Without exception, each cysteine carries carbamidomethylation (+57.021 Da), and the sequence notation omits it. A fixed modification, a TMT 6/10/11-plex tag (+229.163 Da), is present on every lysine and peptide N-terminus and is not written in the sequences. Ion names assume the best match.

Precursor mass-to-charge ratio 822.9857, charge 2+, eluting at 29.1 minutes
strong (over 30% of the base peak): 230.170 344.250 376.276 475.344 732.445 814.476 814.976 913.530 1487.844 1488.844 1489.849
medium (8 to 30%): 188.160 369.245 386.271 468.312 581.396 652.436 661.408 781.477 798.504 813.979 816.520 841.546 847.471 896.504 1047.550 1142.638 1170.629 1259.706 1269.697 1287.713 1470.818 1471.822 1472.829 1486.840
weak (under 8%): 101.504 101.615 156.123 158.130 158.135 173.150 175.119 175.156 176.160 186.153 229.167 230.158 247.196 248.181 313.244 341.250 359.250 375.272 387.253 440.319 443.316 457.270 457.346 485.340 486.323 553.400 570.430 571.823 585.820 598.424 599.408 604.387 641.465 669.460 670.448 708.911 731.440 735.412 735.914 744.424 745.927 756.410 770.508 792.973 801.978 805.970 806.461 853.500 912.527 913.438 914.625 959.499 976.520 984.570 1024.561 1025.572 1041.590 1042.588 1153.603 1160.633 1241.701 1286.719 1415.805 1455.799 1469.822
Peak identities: 376.276 y1 +K | 475.344 y2 +V | 604.387 y3 +E | 661.408 y4 +G | 732.445 y5 +A | 847.471 y6 +D | 976.520 y7 +E | 1047.550 y8 +A | 1160.633 y9 +L | 1259.706 y10 +V | 386.271 b1 +R | 485.340 b2 +V | 598.424 b3 +L | 669.460 b4 +A | 798.504 b5 +E | 913.530 b6 +D | 457.270 b6++ | 984.570 b7 +A | 1041.590 b8 +G | 1170.629 b9 +E | 585.820 b9++ | 1269.697 b10 +V | 359.250 y1-NH3 | 1241.701 y10-H2O | 468.312 b2-NH3 | 581.396 b3-NH3 | 652.436 b4-NH3 | 781.477 b5-NH3 | 896.504 b6-NH3 | 1024.561 b8-NH3 | 1153.603 b9-NH3 | 457.346 a2 | 570.430 a3 | 641.465 a4 | 770.508 a5 | 1142.638 a9 | 813.979 precursor-H2O++ | 814.476 precursor-NH3++ | 230.170 whole tag | 814.976 precursor-NH3++ isotope | 1025.572 b8-NH3 isotope | 1042.588 b8 isotope
Plausible peptides: {"RVLAEDAGEVK": "99%"}
Mods: only the fixed ones
Theoretical neutral mass: 1643.9612 Da
Precursor mass error: -2.7 ppm
From protein: Obscurin (Obscn, A2AAJ9)
Measured neutral mass: 1643.957 Da

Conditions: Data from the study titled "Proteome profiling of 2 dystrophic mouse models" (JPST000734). This one is from Mus musculus. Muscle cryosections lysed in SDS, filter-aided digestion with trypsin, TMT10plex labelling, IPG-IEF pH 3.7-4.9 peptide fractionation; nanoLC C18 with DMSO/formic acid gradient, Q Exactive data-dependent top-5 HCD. Sample conditions: strain: C57BL/6 background; material: tibialis anterior muscle; health: mixed: healthy and Duchenne muscular dystrophy models; multiplexed genotypes: wild type, mdx, mdx52 (3 mice each); fraction: IEF fraction 66. The proteins were cleaved with trypsin. Mass spectrometer: Q Exactive. Fragmentation method: HCD.